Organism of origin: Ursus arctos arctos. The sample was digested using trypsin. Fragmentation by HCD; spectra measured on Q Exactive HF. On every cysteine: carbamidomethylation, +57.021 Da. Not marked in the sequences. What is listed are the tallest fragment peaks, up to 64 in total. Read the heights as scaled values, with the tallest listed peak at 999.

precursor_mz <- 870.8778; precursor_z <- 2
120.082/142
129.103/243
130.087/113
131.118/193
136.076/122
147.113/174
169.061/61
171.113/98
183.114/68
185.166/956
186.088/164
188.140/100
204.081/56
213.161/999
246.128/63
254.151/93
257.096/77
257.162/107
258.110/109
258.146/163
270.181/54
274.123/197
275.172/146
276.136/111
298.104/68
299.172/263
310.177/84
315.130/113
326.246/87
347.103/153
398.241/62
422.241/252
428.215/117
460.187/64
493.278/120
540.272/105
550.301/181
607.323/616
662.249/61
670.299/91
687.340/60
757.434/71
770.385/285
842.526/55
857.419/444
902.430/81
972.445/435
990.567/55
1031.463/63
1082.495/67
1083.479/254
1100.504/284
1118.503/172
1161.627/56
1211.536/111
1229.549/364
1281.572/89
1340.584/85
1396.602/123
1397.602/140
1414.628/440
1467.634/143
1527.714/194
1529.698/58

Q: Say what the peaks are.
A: 770.385 (y6-H2O), 1100.504 (y9-H2O), 129.103 (y1-H2O), 274.123 (b2), 147.113 (y1), 1118.503 (y9), 347.103 (int(CAD)), 1467.634 (y12), 120.082 (immonium F), 1397.602 (y11 isotope), 1396.602 (y11), 136.076 (immonium Y), 130.087 (y1-NH3), 540.272 (y4), 1281.572 (y10), 310.177 (y2), 902.430 (y7), 460.187 (b4), 246.128 (a2), 1031.463 (y8), 687.340 (y5)

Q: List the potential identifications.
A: LCADYSENTFTEYK
Probability: 0.99
Not ruled out: none
Likely interfering peptide: IVLGQEQDSYGGAFQK/2 at m/z 870.44, with 213.161 (b2), 275.172 (y2), 326.246 (b3), 422.241 (y3), 493.278 (y4), 550.301 (y5), 607.323 (y6), 857.419 (y8), 972.445 (y9), 1229.549 (y11), 1414.628 (y13), 1527.714 (y14)